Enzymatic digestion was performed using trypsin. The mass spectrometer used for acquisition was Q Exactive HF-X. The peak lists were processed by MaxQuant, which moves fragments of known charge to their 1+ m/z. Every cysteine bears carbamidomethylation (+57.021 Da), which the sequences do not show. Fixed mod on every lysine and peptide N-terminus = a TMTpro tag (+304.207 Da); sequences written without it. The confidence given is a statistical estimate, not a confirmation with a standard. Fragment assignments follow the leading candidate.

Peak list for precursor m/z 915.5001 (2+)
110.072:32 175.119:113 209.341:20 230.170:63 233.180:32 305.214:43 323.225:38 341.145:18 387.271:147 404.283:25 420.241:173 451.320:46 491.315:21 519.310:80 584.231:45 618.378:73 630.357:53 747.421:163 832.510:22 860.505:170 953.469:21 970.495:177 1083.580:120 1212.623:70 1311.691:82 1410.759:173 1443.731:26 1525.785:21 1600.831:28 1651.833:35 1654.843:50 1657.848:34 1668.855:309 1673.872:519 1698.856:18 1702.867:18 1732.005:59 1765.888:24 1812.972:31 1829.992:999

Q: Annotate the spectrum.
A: y(1) (175.119), y(3) (387.271), y(5) (630.357), y(8) (970.495), y(9) (1083.580), y(10) (1212.623), y(11) (1311.691), y(12) (1410.759), b(1) (420.241), b(2) (519.310), b(3) (618.378), b(4) (747.421), b(5) (860.505), b(10) (1443.731), y(8)-NH3 (953.469), a(2) (491.315), a(5) (832.510), precursor (1829.992), internal PNE (341.145), internal PNEQD (584.231), tag ion (305.214)

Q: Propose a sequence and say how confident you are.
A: DVVELPNEQDLVR - 99%

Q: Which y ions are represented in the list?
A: y1, y3, y5, y8, y9, y10, y11 and y12.

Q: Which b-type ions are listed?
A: b1, b2, b3, b4, b5 and b10.

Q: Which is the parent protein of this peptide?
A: C-Jun-amino-terminal kinase-interacting protein 4 (SPAG9, A0A9F5IHD9), residues 943 to 955.

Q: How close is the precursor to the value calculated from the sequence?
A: +0.1 ppm, based on a calculated m/z of 915.5000.